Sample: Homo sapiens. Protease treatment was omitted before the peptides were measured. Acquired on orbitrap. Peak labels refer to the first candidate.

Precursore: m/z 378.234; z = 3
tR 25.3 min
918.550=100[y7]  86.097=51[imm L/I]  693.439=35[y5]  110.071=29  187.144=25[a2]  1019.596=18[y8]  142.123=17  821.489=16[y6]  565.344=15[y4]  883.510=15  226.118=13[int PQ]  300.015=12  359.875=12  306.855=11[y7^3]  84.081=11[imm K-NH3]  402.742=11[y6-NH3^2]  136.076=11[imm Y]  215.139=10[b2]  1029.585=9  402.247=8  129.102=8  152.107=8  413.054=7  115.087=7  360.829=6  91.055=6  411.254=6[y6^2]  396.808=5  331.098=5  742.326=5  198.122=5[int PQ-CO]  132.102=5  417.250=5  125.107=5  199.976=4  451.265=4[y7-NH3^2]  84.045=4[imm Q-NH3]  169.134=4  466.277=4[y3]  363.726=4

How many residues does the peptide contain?
It has 9 residues.

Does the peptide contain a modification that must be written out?
No, nothing to report.

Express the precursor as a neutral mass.
Using (m/z − 1.00728) × 3, the mass is 1131.680 Da.

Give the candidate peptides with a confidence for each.
LTPQKVKRY
Est. probability: 99%